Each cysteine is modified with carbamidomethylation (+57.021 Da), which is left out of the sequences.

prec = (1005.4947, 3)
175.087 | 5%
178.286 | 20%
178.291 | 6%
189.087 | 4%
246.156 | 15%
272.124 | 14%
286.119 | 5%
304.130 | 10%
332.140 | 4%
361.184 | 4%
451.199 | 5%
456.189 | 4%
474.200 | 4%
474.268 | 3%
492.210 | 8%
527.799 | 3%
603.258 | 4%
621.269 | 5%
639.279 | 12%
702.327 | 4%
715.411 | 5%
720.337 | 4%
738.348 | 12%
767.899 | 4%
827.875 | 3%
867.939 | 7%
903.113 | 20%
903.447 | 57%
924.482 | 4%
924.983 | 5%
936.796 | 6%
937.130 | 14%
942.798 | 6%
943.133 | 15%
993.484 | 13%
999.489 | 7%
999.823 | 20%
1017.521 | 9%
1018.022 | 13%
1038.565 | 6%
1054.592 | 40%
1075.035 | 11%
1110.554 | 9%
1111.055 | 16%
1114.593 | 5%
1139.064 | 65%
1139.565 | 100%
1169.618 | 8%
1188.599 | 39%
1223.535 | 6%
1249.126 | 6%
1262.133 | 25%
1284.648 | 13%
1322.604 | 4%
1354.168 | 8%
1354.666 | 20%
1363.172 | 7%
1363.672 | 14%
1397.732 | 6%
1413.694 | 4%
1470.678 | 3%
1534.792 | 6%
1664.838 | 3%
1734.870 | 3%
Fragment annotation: b2 (189.087); y2 (246.156); b3-H2O (272.124); int. TW[+15.9949]-H2O (286.119); int. TW[+15.9949] (304.130); y3 (361.184); int. TW[+15.9949]F (451.199); b4-H2O (474.200); y4 (474.268); b4 (492.210); y9^2 (527.799); b5-H2O (621.269); b5 (639.279); y6 (715.411); b6-H2O (720.337); b6 (738.348); y13^2 (767.899); y15^2 (867.939); y16^2 (924.482); y16^2 iso1 (924.983); y24^3 (942.798); y24^3 iso1 (943.133); precursor-H2O^3 (999.489); precursor-NH3^3 (999.823); y17^2 (1017.521); y17^2 iso1 (1018.022); y9 (1054.592); y18^2 (1075.035); y19^2 (1110.554); y19^2 iso1 (1111.055); y20^2 (1139.064); y20^2 iso1 (1139.565); y10 (1169.618); y21^2 (1188.599); y22^2 (1262.133); y11 (1284.648); y23-H2O^2 (1354.168); y23-NH3^2 (1354.666); y23^2 (1363.172); y23^2 iso1 (1363.672); y12 (1397.732); y24^2 (1413.694); y13 (1534.792); y15 (1734.870)
Best hit: STTW[+15.9949]FVGADWLAEHIDDPEIQIIDAR, fairly confident, 90%
Modifications: oxidation on W4
Calculated monoisotopic mass: 3013.4458 Da
Error: +5.5 ppm
Matched intensity: 76%
Protein match: 3-mercaptopyruvate sulfurtransferase (sseA, P58388)
Position in protein: 2-27
Measured neutral mass: 3013.462 Da

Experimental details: The sample analysed here came from Escherichia coli. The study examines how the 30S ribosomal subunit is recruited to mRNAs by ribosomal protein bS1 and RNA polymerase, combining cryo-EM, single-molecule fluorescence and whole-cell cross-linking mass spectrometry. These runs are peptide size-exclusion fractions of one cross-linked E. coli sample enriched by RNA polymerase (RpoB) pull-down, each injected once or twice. Sample details: fraction: peptide SEC fraction 7. The digestion used trypsin. Measured on Orbitrap Fusion Lumos (HCD).